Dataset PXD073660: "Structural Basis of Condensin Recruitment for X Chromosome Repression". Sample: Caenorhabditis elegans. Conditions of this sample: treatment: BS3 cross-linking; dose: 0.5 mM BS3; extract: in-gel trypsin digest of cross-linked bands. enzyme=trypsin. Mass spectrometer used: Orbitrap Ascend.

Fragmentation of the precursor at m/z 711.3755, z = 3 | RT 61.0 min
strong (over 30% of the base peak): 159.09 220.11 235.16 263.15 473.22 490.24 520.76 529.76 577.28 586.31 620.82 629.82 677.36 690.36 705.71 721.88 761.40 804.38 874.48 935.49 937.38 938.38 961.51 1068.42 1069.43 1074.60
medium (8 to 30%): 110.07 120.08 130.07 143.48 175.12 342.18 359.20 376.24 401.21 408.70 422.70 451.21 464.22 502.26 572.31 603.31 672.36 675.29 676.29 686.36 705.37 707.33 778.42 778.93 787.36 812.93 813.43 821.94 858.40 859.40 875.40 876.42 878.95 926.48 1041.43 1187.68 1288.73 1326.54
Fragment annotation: y1 +R (175.12), y3 +PS (359.20), y4 +M (490.24), y5 +S (577.28), y6 +L (690.36), y7 +A (761.40), y8 +L (874.48), y9 +S (961.51), y10 +L (1074.60), y11 +L (1187.68), y12 +T (1288.73), y16++ (878.95), y17++ +I (935.49), b2 +[Delta:H(2)C(2)]-VH (263.15), b3 +I (376.24), b6 +NGC[Carbamidomethyl] (707.33), b7++ +H (422.70), b8++ +T (473.22), b9++ +L (529.76), b10++ +L (586.31), b11++ +S (629.82), b12++ +L (686.36), b13++ +A (721.88), b14++ +L (778.42), b15++ +S (821.94), y3-NH3 (342.18), y17-H2O++ (926.48), b8-H2O++ (464.22), b9-H2O++ (520.76), b11-H2O++ (620.82), b12-H2O++ (677.36), b15-H2O++ (812.93), b15-NH3++ (813.43), a2 (235.16), prec-H2O+++ (705.37), prec-NH3+++ (705.71), immonium H (110.07), b14++ isotope (778.93)
Suggested sequence: [Delta:H(2)C(2)]-VHINGC[Carbamidomethyl]HTLLSLALSMPSR
Confidence: very likely
Next best: none found
Theoretical neutral mass: 2131.1030 Da | Bond coverage: 14 of 18 | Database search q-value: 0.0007 | From protein: Condensin complex subunit dpy-26 (dpy-26, G5EGE9) | Residues: 1124-1142 | Stretches of unproven order: V1-H2, N4-C6, P17-S18